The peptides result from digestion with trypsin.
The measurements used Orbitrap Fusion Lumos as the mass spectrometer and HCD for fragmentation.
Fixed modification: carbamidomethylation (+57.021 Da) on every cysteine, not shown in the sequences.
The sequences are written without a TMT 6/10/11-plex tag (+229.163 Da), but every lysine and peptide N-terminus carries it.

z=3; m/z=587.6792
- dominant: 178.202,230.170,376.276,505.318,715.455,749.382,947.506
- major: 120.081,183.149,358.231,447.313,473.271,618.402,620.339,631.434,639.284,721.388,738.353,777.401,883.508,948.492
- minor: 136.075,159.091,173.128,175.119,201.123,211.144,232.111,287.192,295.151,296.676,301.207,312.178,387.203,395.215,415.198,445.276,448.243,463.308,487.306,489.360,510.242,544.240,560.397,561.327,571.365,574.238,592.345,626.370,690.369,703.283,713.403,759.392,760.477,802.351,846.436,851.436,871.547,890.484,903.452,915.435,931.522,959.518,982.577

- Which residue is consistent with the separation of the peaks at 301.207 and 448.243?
  The two peaks differ by 147.036; this matches methionine (M) with oxidation, residue mass 147.035.

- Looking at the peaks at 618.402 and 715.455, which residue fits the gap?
  The interval measures 97.053 and matches proline (P), residue mass 97.053.

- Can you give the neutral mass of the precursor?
  The calculation (m/z − 1.00728) × 3 returns 1760.016 Da.

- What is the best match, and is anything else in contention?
  AM(ox)LESIGVPLEK
Confidence in the match: 0.99
Alternative assignments: none

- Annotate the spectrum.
  y1 +K	376.276
y2 +E	505.318
y3 +L	618.402
y4 +P	715.455
y4^2+	358.231
y6 +GV	871.547
b1 +A	301.207
b2 +M(ox)	448.243
b3 +L	561.327
b4 +E	690.369
b5 +S	777.401
b6 +I	890.484
b7 +G	947.506
y2-H2O	487.306
y9-NH3^2+	592.345
b4-CH4SO	626.370
b5-CH4SO	713.403
b5-H2O	759.392
b7-CH4SO	883.508
b8-CH4SO	982.577
intact tag	230.170

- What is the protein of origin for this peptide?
  Tyrosine--tRNA ligase, cytoplasmic (Yars1, Q91WQ3), residues 103 to 114.